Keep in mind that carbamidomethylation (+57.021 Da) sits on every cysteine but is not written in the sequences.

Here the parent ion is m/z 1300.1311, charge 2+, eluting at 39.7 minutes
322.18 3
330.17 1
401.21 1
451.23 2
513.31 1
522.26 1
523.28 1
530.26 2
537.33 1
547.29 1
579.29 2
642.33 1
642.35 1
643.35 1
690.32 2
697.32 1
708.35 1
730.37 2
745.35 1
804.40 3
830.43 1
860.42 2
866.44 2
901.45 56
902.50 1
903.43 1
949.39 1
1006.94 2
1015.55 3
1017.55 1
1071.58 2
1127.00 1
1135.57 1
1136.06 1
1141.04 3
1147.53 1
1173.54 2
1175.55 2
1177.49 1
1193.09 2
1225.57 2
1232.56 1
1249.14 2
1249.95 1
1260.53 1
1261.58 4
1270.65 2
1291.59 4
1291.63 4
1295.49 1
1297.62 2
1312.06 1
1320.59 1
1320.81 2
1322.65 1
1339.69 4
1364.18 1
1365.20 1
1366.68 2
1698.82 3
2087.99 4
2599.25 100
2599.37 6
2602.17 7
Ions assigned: 451.23 (y3 +EFR) | 522.26 (y4 +A) | 579.29 (y5 +G) | 804.40 (y7 +PQ) | 901.45 (y8 +P) | 1339.69 (y12) | 1135.57 (y21^2) | 1193.09 (y22^2 +D) | 330.17 (b3 +LTD) | 401.21 (b4 +A) | 642.35 (b6 +LQ) | 1173.54 (b11) | 1260.53 (b12 +S) | 1698.82 (b16) | 690.32 (y6-NH3) | 1322.65 (y12-NH3) | 1232.56 (a12) | 1291.63 (precursor-NH3^2) | 2599.25 (precursor)
Ranked matches:
#1 LTDALQSEADESPDLLPPQGAEFR (0.90)
Monoisotopic mass: 2598.2449 Da; Precursor error: +1.0 ppm; Backbone bonds with an ion: 11 of 23; Protein match: Potassium binding protein Kbp (CCNA_02779, A0A0H3C9Z0)

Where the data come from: Biological source: Caulobacter vibrioides NA1000. Conditions of this sample: strain: NA1000; material: whole cells. Protease for the digest: trypsin. Instrument | timsTOF Pro.